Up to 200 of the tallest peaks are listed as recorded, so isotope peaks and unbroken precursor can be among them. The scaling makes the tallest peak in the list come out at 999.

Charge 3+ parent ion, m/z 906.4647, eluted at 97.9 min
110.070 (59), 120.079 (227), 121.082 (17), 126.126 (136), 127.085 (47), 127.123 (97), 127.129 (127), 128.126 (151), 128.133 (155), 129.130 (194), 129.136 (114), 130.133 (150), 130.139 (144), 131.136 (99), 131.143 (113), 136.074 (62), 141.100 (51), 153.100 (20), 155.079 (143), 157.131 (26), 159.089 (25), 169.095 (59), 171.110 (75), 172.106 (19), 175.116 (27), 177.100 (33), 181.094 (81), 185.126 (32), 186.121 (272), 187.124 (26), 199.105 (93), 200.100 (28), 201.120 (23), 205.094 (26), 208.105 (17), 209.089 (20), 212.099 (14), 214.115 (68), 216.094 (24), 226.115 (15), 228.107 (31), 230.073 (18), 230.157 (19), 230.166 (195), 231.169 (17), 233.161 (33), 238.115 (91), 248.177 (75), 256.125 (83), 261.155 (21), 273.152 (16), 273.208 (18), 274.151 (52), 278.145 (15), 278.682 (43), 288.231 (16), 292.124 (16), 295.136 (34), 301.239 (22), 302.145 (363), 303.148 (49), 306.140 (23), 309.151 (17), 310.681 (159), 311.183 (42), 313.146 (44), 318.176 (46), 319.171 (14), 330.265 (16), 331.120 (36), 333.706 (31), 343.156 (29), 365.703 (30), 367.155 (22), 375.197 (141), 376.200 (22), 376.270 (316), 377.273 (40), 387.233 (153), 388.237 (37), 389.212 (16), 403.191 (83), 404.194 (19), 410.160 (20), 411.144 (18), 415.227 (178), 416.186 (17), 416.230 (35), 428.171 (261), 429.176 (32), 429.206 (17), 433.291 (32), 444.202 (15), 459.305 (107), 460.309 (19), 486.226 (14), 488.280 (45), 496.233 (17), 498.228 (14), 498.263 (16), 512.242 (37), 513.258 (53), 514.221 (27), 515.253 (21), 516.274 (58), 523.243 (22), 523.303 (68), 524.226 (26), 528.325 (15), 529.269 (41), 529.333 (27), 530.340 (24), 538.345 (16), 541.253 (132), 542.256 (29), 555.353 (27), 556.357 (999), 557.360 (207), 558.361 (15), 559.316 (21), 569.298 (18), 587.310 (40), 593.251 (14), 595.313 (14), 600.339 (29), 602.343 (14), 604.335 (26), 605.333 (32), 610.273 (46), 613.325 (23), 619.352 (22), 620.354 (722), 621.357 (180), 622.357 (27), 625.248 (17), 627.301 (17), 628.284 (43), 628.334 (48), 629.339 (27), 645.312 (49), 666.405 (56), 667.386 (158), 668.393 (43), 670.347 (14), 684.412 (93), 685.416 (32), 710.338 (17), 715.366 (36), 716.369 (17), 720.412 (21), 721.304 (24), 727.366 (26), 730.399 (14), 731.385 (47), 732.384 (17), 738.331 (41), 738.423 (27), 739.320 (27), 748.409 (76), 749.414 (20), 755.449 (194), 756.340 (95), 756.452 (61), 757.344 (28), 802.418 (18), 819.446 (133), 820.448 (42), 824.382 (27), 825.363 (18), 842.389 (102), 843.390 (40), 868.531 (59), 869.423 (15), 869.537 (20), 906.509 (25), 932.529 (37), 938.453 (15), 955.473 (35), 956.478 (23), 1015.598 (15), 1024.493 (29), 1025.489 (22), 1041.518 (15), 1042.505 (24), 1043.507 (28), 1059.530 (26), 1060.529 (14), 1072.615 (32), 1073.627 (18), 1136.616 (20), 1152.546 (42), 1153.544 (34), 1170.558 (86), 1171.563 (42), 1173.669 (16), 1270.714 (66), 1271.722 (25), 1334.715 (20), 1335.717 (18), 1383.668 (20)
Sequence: NVPGFLPTNDLSQPTGFLAQPM(+15.99)K(+229.16)
Conf.: highly likely, 90%
Calculated monoisotopic mass: 2716.4097 Da
Explained intensity: 68%
Cleavages seen: 11 of 22
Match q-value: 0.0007
Source protein: CCR4-NOT transcription complex subunit 1 (Cnot1, Q6ZQ08)
Location: 1577-1599
Fragment assignments: y1 376.270, y2 523.303, y3 620.354, y3++ 310.681, y4 748.409, y5 819.446, y6 932.529, y8 1136.616, y10 1334.715, b2 214.115, b5 515.253, b6 628.334, b13 1383.668, y2-CH4SO 459.305, y3-CH4SO 556.357, y3-H2O 602.343, y3-CH4SO++ 278.682, y4-CH4SO 684.412, y4-H2O 730.399, y4-NH3 731.385, y5-CH4SO 755.449, y5-NH3 802.418, y6-CH4SO 868.531, y7-CH4SO 1015.598, y8-CH4SO 1072.615, y9-CH4SO 1173.669, y10-CH4SO 1270.714, b5-NH3 498.228, a2 186.121, a6 600.339, internal PTG-H2O 238.115, internal PTG 256.125, internal PTN-H2O 295.136, internal PGF 302.145, internal TGF 306.140, internal PTN 313.146, internal GFL 318.176, internal TND 331.120, internal NDL 343.156, internal GFLA 389.212, internal PTGF 403.191, internal PGFL 415.227, internal PTND 428.171, internal TNDL 444.202, internal PTGFL 516.274, internal PTNDL 541.253, internal PTGFLA 587.310, internal PGFLPT 613.325, internal PTNDLS 628.284, immonium F 120.079, tag ion 230.166, reporter 126.126, reporter 127.123, reporter 127.129, reporter 128.126, reporter 128.133, reporter 129.130, reporter 129.136, reporter 130.133, reporter 130.139, reporter 131.136, reporter 131.143, immonium F isotope 121.082, a2 isotope 187.124, tag ion isotope 231.169, internal PGF isotope 303.148, y3++ isotope 311.183, y1 isotope 377.273, internal PTGF isotope 404.194, internal PGFL isotope 416.230, internal PTND isotope 429.176, y2-CH4SO isotope 460.309, internal PTNDL isotope 542.256, y3-CH4SO isotope 557.360, y3-CH4SO 2nd isotope 558.361, y3 isotope 621.357, y3 2nd isotope 622.357, b6 isotope 629.339, y4-CH4SO isotope 685.416, y4-NH3 isotope 732.384, y4 isotope 749.414, y5-CH4SO isotope 756.452, y5 isotope 820.448, y6-CH4SO isotope 869.537, y8-CH4SO isotope 1073.627, y10-CH4SO isotope 1271.722, y10 isotope 1335.717

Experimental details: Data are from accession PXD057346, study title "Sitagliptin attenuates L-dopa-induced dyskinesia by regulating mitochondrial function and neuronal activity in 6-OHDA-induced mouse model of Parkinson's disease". Sample from Mus musculus. Recorded for this sample: run type: fraction series; material: striatum; mixed conditions: vehicle + L-dopa and sitagliptin + L-dopa; fraction: fraction 07. enzyme=trypsin. Run on Orbitrap Exploris 240, fragmented with HCD.